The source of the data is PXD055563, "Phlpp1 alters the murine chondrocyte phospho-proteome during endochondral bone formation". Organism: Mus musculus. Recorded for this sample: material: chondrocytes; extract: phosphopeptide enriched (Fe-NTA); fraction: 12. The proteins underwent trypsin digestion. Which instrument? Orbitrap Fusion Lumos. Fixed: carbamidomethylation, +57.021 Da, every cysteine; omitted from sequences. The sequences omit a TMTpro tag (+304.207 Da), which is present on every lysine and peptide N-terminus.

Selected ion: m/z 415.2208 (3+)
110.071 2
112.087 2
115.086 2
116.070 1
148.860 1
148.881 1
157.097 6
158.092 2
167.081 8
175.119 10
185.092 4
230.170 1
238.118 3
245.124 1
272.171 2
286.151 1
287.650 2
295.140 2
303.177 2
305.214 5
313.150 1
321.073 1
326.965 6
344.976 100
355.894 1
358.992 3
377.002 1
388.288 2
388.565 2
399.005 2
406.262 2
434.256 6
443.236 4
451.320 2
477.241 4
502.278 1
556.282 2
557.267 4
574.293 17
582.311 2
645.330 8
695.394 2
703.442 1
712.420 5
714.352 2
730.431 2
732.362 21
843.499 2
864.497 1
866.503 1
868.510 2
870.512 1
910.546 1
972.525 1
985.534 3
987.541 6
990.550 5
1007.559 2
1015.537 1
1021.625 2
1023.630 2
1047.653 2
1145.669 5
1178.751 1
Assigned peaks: 175.12 (y1), 303.18 (y2), 434.26 (b1), 703.44 (b3), 158.09 (y1-NH3), 286.15 (y2-NH3), 443.24 (y4-H3PO4), 712.42 (y6-H3PO4), 843.50 (b5-H3PO4), 406.26 (a1), 112.09 (immonium R-NH3), 305.21 (cleaved tag)
Rank 1: ELRGT(+79.97)QR
Conf.: tentative